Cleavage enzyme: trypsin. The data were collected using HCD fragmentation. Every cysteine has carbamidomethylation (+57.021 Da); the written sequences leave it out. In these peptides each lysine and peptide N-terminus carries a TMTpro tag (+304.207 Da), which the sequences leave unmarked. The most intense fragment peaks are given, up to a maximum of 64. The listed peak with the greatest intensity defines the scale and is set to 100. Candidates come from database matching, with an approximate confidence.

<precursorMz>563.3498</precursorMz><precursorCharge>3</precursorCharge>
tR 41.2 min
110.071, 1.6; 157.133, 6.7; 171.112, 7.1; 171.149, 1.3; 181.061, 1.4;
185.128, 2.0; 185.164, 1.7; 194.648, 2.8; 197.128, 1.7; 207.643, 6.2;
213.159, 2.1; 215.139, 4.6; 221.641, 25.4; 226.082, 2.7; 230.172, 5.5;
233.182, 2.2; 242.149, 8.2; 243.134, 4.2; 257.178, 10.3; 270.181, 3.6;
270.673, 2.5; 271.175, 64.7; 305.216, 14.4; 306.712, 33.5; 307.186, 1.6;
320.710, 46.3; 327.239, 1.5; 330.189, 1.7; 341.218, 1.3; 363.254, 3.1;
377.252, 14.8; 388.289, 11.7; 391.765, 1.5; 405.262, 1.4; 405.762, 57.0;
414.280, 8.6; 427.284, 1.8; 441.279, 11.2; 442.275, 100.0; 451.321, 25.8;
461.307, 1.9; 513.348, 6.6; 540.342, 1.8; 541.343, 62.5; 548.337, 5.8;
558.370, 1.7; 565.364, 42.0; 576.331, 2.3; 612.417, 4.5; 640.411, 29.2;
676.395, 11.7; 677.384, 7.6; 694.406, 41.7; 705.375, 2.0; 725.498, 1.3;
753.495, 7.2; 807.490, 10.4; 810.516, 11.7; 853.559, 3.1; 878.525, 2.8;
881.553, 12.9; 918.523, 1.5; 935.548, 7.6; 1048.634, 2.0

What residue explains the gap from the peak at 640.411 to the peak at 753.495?
The interval measures 113.084 and matches leucine or isoleucine (L/I), residue mass 113.084.

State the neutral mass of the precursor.
Take the m/z, subtract 1.00728, multiply what remains by 3, and you get 1687.028 Da.

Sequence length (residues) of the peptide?
A total of 10 residues.

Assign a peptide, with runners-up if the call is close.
{"HVVLGAIENK": 0.99}

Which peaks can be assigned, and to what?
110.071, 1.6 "Imm-H"; 157.133, 6.7 "int(AI-CO)"; 171.112, 7.1 "int(LG)"; 171.149, 1.3 "unknown"; 181.061, 1.4 "unknown";
185.128, 2.0 "int(AI)"; 185.164, 1.7 "int(VL-CO)"; 194.648, 2.8 "unknown"; 197.128, 1.7 "unknown"; 207.643, 6.2 "unknown";
213.159, 2.1 "int(VL)"; 215.139, 4.6 "int(IE-CO)"; 221.641, 25.4 "b1++"; 226.082, 2.7 "unknown"; 230.172, 5.5 "unknown";
233.182, 2.2 "unknown"; 242.149, 8.2 "int(LGA)"; 243.134, 4.2 "int(IE)"; 257.178, 10.3 "unknown"; 270.181, 3.6 "int(VLG)";
270.673, 2.5 "unknown"; 271.175, 64.7 "b2++"; 305.216, 14.4 "intact tag"; 306.712, 33.5 "unknown"; 307.186, 1.6 "unknown";
320.710, 46.3 "b3++"; 327.239, 1.5 "unknown"; 330.189, 1.7 "unknown"; 341.218, 1.3 "int(VLGA)"; 363.254, 3.1 "unknown";
377.252, 14.8 "b4++"; 388.289, 11.7 "unknown"; 391.765, 1.5 "unknown"; 405.262, 1.4 "unknown"; 405.762, 57.0 "b5++";
414.280, 8.6 "a1"; 427.284, 1.8 "unknown"; 441.279, 11.2 "b6++"; 442.275, 100.0 "b1"; 451.321, 25.8 "y1";
461.307, 1.9 "unknown"; 513.348, 6.6 "a2"; 540.342, 1.8 "unknown"; 541.343, 62.5 "b2"; 548.337, 5.8 "y2-NH3";
558.370, 1.7 "unknown"; 565.364, 42.0 "y2"; 576.331, 2.3 "unknown"; 612.417, 4.5 "a3"; 640.411, 29.2 "b3";
676.395, 11.7 "y3-H2O"; 677.384, 7.6 "y3-NH3"; 694.406, 41.7 "y3"; 705.375, 2.0 "unknown"; 725.498, 1.3 "a4";
753.495, 7.2 "b4"; 807.490, 10.4 "y4"; 810.516, 11.7 "b5"; 853.559, 3.1 "a6"; 878.525, 2.8 "y5";
881.553, 12.9 "b6"; 918.523, 1.5 "y6-NH3"; 935.548, 7.6 "y6"; 1048.634, 2.0 "y7"

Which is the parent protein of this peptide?
N-alpha-acetyltransferase 10 (NAA10, P41227), residues 170 to 179.